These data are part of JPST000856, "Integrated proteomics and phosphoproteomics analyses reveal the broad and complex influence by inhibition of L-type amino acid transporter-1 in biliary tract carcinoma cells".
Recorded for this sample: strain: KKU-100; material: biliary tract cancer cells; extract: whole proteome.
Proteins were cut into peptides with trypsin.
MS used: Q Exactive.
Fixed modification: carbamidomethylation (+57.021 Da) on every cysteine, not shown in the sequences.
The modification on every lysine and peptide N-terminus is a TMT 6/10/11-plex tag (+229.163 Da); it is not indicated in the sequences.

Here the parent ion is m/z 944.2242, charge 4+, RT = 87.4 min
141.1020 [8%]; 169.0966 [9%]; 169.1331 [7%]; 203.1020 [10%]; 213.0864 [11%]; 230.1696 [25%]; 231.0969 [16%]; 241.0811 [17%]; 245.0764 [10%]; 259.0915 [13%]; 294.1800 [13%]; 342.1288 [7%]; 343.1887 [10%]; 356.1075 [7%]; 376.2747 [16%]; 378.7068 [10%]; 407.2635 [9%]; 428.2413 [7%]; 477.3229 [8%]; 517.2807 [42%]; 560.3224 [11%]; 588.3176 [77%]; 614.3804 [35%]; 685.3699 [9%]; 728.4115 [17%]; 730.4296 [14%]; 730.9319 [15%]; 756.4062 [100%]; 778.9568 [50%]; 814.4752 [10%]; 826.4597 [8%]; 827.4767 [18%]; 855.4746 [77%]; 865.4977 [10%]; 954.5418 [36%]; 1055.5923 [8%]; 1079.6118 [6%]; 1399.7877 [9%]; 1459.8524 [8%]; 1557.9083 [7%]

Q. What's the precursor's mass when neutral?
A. It is 3772.868 Da, since (m/z − 1.00728) × 4 gives that value.

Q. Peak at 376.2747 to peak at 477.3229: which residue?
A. Difference 101.0482, in line with threonine (T) (residue mass 101.0477).

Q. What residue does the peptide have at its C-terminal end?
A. K (lysine).

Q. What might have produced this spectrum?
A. GTEAPAVVTEEEDDDEETAPPVIAPRPDHTK (prob. 99%)

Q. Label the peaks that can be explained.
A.
mz,ion
376.2747,y1
477.3229,y2
614.3804,y3
826.4597,y5
1079.6118,y7
1459.8524,y11
730.4296,y11^2
778.9568,y12^2
814.4752,y13^2
517.2807,b3
588.3176,b4
685.3699,b5
756.4062,b6
855.4746,b7
954.5418,b8
1055.5923,b9
560.3224,a4
728.4115,a6
827.4767,a7
141.1020,internal-AP-CO
169.0966,internal-AP
203.1020,internal-TE-CO
213.0864,internal-PD
231.0969,internal-TE
241.0811,internal-EE-H2O
245.0764,internal-ED
259.0915,internal-EE
294.1800,internal-PPV
407.2635,internal-PPVI
230.1696,cleaved tag
730.9319,y11^2 M+1

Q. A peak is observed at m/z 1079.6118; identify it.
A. Ion: y7. m/z: 1079.6118. Corresponds to the last 7 residues (PRPDHTK), charge 1+.

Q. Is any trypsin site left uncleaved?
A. Zero.